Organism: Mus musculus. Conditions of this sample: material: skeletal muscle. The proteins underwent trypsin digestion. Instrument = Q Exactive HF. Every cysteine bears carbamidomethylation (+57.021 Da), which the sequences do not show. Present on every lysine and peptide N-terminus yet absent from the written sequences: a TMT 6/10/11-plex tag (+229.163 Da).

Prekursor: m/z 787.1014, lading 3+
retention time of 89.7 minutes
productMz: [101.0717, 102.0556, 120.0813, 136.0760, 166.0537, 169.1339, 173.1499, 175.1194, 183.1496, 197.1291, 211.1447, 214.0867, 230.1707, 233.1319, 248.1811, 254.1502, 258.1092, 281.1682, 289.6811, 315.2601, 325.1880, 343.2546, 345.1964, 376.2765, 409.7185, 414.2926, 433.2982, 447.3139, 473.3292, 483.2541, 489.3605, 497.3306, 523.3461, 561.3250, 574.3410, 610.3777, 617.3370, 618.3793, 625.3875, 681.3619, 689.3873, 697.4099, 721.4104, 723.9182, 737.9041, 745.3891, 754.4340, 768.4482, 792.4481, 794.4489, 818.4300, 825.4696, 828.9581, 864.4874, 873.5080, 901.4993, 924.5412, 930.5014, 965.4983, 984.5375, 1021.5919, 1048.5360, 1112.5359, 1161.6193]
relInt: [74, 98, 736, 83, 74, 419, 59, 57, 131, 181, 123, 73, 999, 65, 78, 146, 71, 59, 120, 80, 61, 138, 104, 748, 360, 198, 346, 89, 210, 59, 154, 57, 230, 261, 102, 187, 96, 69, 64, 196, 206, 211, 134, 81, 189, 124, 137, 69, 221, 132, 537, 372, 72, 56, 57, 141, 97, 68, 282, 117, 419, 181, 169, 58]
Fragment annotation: [(101.0717, "Imm-Q"), (102.0556, "Imm-E"), (120.0813, "Imm-F"), (169.1339, "internal PV-CO"), (183.1496, "internal LP-CO"), (197.1291, "internal PV"), (211.1447, "internal LP"), (230.1707, "tag ion"), (254.1502, "internal PVG"), (258.1092, "internal QE"), (315.2601, "a1"), (325.1880, "internal PVGA"), (343.2546, "b1"), (376.2765, "y1"), (414.2926, "b2"), (497.3306, "b3-CH4SO"), (523.3461, "y2"), (561.3250, "b3"), (610.3777, "y3"), (625.3875, "b4-CH4SO"), (689.3873, "b4"), (697.4099, "y4"), (754.4340, "b5-CH4SO"), (768.4482, "y5"), (818.4300, "b5"), (825.4696, "y6"), (901.4993, "b6-CH4SO"), (924.5412, "y7"), (965.4983, "b6"), (1021.5919, "y8"), (1048.5360, "b7-CH4SO"), (1112.5359, "b7"), (1161.6193, "b8-CH4SO")]
Candidates, best first:
1. LAM[Oxidation]QEFM[Oxidation]ILPVGASSFK (confidence 0.99)
PTMs: oxidation on M3 and oxidation on M7
Elemental formula: C102[13C]8H177N21[15N]2O29S2
Bonds covered: 15 of 16
From protein: Beta-enolase (Eno3, P21550)
Protein positions: 163-179
Organism: Mus musculus
Order taken from the database: none